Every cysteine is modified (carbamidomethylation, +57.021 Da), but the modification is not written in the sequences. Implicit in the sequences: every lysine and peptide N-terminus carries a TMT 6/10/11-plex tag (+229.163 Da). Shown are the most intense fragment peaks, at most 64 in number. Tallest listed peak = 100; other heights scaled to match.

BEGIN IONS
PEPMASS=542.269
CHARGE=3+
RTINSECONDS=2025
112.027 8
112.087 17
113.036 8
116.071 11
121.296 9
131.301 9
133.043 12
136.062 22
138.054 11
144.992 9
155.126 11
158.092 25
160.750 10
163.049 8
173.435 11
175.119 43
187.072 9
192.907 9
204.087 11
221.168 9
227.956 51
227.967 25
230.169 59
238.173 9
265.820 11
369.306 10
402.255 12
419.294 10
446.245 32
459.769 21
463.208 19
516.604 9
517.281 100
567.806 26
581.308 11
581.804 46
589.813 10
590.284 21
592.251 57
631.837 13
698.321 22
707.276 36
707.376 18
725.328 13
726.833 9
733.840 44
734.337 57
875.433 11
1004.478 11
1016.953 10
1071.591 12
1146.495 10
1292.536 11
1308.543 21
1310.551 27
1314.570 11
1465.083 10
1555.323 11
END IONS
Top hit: TDKDDEQCR
Confidence in the match: almost certain, 99%
Calculated mass: 1623.7928 Da; Share of listed intensity explained: 43%; Bonds covered: 6 of 8; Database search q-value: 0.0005; Protein match: Proteasomal ubiquitin receptor ADRM1 homolog (Rpn13, Q7K2G1); Residues: 108-116; Observed mass: 1623.785 Da; Order not shown by the fragments: T1-D2, Q7-C8
Identified fragments: 517.28: b5++, 230.17: whole tag, 592.25: y4, 581.80: b6++, 175.12: y1, 707.28: y5, 446.25: b2, 158.09: y1-NH3, 590.28: y7++, 459.77: b4++, 463.21: y3, 112.09: imm(R-NH3), 133.04: imm(C(cam)), 402.26: b3++

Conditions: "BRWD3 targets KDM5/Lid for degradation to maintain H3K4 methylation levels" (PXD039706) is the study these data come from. Species: Drosophila melanogaster. Sample conditions: material: embryos; time: 18-24 h after egg laying; extract: anti-HA immunoprecipitation; mixed conditions: BRWD3-HA IP and Oregon-R control IP, 3 replicates each. Peptides were generated by digestion with trypsin. Fragmentation by HCD; spectra measured on Orbitrap Fusion.